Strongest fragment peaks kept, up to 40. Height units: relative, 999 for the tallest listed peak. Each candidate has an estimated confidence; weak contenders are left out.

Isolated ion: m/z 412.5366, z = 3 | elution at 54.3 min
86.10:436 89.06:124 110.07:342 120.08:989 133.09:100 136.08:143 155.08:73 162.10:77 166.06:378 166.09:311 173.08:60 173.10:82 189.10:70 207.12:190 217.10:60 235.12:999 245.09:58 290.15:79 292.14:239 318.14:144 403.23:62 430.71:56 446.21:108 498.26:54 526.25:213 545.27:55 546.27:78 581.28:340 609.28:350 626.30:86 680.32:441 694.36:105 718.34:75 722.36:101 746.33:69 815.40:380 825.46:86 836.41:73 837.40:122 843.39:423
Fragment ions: y1 +F = 166.09, b2 +PH = 235.12, b5 +PGH = 526.25, b7 +PG = 680.32, b8 +Y = 843.39, a2 = 207.12, a5 = 498.26, internal-PG = 155.08, internal-HPG = 292.14, internal-PGY = 318.14, internal-PGHPG = 446.21, internal-PGYIN = 545.27, internal-PGHPGY = 609.28, imm. L/I = 86.10, imm. H = 110.07, imm. F = 120.08, imm. Y = 136.08
Peptide: PHPGHPGYINF
Assignment confidence: secure, 98%
Calculated monoisotopic mass: 1234.5883 Da | Share of listed intensity explained: 67% | Stretches of unproven order: P1-H2, P3-H5, P6-G7, I9-N10

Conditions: The sample is from Homo sapiens. Sample details: material: tooth enamel (archaeological remains). There was no protease digestion in this experiment. What were the spectra measured on? Q Exactive.